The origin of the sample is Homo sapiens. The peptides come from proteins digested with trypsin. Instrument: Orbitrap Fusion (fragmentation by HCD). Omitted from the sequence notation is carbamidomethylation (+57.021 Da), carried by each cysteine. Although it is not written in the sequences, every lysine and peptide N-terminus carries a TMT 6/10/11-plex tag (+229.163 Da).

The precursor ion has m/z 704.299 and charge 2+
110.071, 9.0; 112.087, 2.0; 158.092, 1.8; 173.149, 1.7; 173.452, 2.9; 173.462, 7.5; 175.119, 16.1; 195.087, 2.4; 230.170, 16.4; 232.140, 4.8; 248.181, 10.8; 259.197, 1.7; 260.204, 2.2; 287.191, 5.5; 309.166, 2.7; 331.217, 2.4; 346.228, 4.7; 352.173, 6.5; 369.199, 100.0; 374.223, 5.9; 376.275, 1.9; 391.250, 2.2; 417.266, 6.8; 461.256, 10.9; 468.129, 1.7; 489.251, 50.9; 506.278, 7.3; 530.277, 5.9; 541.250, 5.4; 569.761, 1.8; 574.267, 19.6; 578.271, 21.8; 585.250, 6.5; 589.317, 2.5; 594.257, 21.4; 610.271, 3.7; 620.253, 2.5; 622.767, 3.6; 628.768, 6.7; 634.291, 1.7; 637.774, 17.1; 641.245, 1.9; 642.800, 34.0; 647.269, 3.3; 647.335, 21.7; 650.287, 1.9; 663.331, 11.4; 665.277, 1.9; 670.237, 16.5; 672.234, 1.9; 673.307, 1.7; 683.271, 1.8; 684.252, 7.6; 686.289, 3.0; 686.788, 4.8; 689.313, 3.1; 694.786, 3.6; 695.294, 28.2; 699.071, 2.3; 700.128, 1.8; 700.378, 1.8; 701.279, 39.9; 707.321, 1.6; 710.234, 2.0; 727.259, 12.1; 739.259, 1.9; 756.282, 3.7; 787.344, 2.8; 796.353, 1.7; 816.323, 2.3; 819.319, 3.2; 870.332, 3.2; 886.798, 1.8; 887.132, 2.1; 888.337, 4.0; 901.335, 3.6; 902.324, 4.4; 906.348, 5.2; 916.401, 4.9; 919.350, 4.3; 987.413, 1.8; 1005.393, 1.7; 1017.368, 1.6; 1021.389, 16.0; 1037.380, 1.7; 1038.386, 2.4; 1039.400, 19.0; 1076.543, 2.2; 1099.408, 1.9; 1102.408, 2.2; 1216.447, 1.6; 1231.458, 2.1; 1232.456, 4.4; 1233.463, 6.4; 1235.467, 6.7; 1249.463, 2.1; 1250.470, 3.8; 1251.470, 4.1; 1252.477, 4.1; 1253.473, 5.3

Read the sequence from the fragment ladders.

The precursor is at m/z 704.299, its charge is 2+, and its neutral mass is 1406.583 Da.

From the C-terminus, the y series, with water plus one proton (19.018) as its origin:
y1 175.119: +156.101 = R
y2 232.140: +57.021 = G
y3 369.199: +137.059 = H
y5 541.250: +172.051 = a mass that would fit D + G
y6 701.279: +160.029 = C(+57.02)
y? 919.350: +218.071 = a mass that would fit A + M(+15.99), or M + S
The gap from the last y ion to the whole peptide (MH+) is 488.24, which corresponds to residues left unassigned

Starting from a proton (1.007), the b series reads from the N-terminus:
b1 287.191: +286.184 = G with the terminal +229.16
b2 374.223: +87.032 = S
b3 489.251: +115.028 = D
b? 707.321: +218.070 = a mass that would fit A + M(+15.99), or M + S
b? 1039.400: +332.079 = residues left unassigned
How far from the last b ion to MH+ minus water? 350.18 = residues left unassigned

That gives GSD<gap 218.070>C<gap 172.051>HGR; these steps do not settle the rest.

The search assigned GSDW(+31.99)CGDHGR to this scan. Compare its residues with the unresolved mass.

- W(+31.99): calculated 218.069, observed 218.070
- GD: calculated 172.048, observed 172.051
Total: 1406.584 Da calculated, 1406.583 Da from the precursor.

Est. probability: 90%
Annotated peaks:
mz,ion
110.07,immonium H
112.09,immonium R-NH3
158.09,y1-NH3
175.12,y1
195.09,internal HG
230.17,whole tag
232.14,y2
259.20,a1
287.19,b1
346.23,a2
352.17,y3-NH3
369.20,y3
374.22,b2
461.26,a3
489.25,b3
541.25,y5
683.27,y6-H2O
684.25,y6-NH3
689.31,b4-H2O
695.29,precursor-H2O 2+
701.28,y6
707.32,b4
901.34,y7-H2O
902.32,y7-NH3
919.35,y7
1021.39,b7-H2O
1039.40,b7